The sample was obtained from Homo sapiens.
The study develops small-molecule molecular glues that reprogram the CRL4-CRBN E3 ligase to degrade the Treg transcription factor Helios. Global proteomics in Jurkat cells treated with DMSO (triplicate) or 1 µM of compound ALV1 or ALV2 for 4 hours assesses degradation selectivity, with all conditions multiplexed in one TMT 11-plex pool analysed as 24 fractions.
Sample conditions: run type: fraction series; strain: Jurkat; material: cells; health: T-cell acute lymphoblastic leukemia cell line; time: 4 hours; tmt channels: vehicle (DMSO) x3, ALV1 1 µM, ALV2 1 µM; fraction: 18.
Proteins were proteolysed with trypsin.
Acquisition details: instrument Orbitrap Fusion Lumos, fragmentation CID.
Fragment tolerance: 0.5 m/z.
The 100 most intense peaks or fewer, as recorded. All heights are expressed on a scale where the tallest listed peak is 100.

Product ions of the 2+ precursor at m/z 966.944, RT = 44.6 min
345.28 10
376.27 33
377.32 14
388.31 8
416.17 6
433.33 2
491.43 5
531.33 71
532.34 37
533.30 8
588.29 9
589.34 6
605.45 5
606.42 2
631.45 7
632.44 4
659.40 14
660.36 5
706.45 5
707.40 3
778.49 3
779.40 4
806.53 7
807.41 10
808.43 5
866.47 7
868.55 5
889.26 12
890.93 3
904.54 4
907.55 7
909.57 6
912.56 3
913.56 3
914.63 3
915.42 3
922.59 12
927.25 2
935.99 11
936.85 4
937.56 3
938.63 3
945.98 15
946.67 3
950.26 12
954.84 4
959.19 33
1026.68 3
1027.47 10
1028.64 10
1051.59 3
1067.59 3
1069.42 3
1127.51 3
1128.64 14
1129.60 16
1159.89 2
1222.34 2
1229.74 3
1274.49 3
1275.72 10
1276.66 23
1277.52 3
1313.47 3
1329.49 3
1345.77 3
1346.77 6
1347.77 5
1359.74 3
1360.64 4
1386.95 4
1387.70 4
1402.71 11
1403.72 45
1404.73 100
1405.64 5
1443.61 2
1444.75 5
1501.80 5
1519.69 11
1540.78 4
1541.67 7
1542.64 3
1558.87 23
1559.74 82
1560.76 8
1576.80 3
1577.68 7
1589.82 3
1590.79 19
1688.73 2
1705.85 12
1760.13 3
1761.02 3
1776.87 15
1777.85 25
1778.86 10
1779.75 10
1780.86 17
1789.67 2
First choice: [TMT6plex]-DADGAFTC[Carbamidomethyl]C[Carbamidomethyl]TNDK[TMT6plex]
Certainty: very strong
Next best: n/a
Modified residues: a TMT 6/10/11-plex tag on the N-terminus, carbamidomethylation on C8, carbamidomethylation on C9 and a TMT 6/10/11-plex tag on K13
Elemental formula: C73[13C]8H127N19[15N]2O29S2
Monoisotopic mass: 1931.8759 Da
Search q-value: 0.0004
Taxon: Homo sapiens
Measured neutral mass: 1931.873 Da
Ions assigned:
| m/z | ion |
|---|---|
| 345.28 | b1 |
| 376.27 | y1 |
| 388.31 | a2 |
| 416.17 | b2 |
| 491.43 | y2 |
| 531.33 | b3 |
| 588.29 | b4 |
| 605.45 | y3 |
| 606.42 | y3 M+1 |
| 631.45 | a5 |
| 659.40 | b5 |
| 660.36 | b5 M+1 |
| 706.45 | y4 |
| 707.40 | y4 M+1 |
| 778.49 | a6 |
| 806.53 | b6 |
| 866.47 | y5 |
| 907.55 | b7 |
| 1067.59 | b8 |
| 1127.51 | y7 |
| 1274.49 | y8 |
| 1345.77 | y9 |
| 1402.71 | y10 |
| 1540.78 | b12-NH3 |